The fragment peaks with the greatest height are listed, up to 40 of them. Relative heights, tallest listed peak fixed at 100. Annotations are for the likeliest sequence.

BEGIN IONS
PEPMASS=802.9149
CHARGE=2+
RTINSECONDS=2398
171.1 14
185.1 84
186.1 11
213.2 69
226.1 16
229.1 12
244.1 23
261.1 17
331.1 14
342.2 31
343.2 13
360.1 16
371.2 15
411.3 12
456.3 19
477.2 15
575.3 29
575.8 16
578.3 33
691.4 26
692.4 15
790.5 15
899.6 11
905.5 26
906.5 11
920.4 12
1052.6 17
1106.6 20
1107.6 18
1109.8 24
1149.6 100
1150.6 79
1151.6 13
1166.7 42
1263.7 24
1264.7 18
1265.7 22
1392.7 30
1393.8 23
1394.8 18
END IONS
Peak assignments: 261.1 [y2+], 477.2 [y4+], 578.3 [y5+], 691.4 [y6+], 790.5 [y7+], 905.5 [y8+], 1052.6 [y9+], 1149.6 [y10+], 575.3 [y10++], 1263.7 [y11+], 1392.7 [y12+], 213.2 [b2+], 342.2 [b3+], 456.3 [b4+], 244.1 [y2-NH3+], 185.1 [a2+], 692.4 [y6+ isotope], 906.5 [y8+ isotope], 1150.6 [y10+ isotope], 1264.7 [y11+ isotope], 1393.8 [y12+ isotope]
Candidate sequences: {"LVENPFDVLTSENK": 0.99}
PTMs: none
Bonds covered: 10 of 13
Protein's organism: Nitrosopumilus maritimus
Measured neutral mass: 1603.815 Da
Residues the ladder does not order: L1-V2, S11-E12, N13-K14

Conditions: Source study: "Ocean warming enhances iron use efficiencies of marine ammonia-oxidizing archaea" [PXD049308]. In terms of species, the sample is from Nitrosopumilus maritimus SCM1. Conditions of this sample: strain: SCM1; material: whole cells; medium: trace metal clean medium with 1 mM ammonia. The digest was prepared with trypsin. MS used: Orbitrap Fusion. The fragment scans are low resolution (about ±0.5 m/z).